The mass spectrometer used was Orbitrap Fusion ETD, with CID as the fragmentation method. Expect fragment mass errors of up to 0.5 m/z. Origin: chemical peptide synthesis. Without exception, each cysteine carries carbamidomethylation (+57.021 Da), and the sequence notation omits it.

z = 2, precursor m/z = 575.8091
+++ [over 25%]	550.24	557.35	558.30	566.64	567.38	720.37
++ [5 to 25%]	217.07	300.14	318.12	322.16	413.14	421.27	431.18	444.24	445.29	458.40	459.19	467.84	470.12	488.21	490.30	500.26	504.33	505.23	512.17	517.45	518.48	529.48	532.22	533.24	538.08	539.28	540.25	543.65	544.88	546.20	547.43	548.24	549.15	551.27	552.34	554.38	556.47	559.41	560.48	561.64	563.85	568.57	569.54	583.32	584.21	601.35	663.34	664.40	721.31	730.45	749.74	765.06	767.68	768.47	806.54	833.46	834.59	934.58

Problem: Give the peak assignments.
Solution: 217.07 -> b2+ | 300.14 -> b3-H2O+ | 318.12 -> b3+ | 322.16 -> y2+ | 413.14 -> b4-H2O+ | 421.27 -> y3+ | 431.18 -> b4+ | 467.84 -> y8++ | 470.12 -> b5-H2O+ | 488.21 -> b5+ | 532.22 -> y4-H2O+ or y9++ | 550.24 -> y4+ | 551.27 -> y4+ iso1 | 566.64 -> parent-H2O++ | 583.32 -> b6-H2O+ | 601.35 -> b6+ | 663.34 -> y5+ | 720.37 -> y6+ | 721.31 -> y6+ iso1 | 730.45 -> b7+ | 833.46 -> y7+ | 834.59 -> y7+ iso1 | 934.58 -> y8+

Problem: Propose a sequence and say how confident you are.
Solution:
1. SETLGIEVFR (99%)

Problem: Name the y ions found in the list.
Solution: y2, y3, y4, y5, y6, y7 and y8.

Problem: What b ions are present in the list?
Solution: b2, b3, b4, b5, b6 and b7.